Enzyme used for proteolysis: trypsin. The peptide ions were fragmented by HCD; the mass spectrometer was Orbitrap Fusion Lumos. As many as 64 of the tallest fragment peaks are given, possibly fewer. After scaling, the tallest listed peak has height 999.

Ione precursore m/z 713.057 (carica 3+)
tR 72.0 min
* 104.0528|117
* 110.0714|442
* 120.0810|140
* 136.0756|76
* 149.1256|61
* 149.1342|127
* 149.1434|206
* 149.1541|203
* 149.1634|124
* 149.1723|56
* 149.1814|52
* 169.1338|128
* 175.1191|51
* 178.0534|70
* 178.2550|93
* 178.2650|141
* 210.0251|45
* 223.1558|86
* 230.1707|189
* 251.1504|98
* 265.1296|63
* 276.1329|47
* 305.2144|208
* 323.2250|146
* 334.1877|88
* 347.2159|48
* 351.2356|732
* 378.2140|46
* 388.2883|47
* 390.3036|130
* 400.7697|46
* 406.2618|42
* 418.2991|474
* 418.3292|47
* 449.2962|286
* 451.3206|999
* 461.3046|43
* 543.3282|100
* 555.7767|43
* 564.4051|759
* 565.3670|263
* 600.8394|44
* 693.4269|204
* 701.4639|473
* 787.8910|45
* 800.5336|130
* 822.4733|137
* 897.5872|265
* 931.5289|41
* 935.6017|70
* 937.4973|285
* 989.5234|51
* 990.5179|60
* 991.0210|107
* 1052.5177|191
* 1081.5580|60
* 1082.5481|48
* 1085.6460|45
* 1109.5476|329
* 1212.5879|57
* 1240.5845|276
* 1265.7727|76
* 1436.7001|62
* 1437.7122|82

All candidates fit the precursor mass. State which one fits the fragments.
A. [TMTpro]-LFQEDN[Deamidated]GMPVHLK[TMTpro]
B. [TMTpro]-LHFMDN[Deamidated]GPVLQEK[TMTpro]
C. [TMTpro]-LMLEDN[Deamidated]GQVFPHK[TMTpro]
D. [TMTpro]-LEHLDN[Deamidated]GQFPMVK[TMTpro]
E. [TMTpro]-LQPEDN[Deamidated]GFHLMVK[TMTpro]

A, that is, [TMTpro]-LFQEDN[Deamidated]GMPVHLK[TMTpro]. How many b and y ions match? 20 for A, 2 for B, 2 for C, 2 for D and 2 for E.

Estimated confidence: near certain, 99%
Fragment annotation:
m/z 451.3206: y1 +K[TMTpro]
m/z 564.4051: y2 +L
m/z 701.4639: y3 +H
m/z 351.2356: y3²⁺
m/z 800.5336: y4 +V
m/z 400.7697: y4²⁺
m/z 897.5872: y5 +P
m/z 449.2962: y5²⁺
m/z 1085.6460: y7 +GM
m/z 543.3282: y7²⁺
m/z 600.8394: y8²⁺ +N[Deamidated]
m/z 418.2991: b1 +[TMTpro]-L
m/z 565.3670: b2 +F
m/z 693.4269: b3 +Q
m/z 822.4733: b4 +E
m/z 937.4973: b5 +D
m/z 1052.5177: b6 +N[Deamidated]
m/z 1109.5476: b7 +G
m/z 1240.5845: b8 +M
m/z 1436.7001: b10 +PV
m/z 390.3036: a1
m/z 1212.5879: a8
m/z 223.1558: int. HL-CO
m/z 251.1504: int. HL
m/z 276.1329: int. FQ
m/z 334.1877: int. PVH
m/z 104.0528: M immonium
m/z 110.0714: H immonium
m/z 120.0810: F immonium
m/z 305.2144: whole tag
m/z 1437.7122: b10 isotope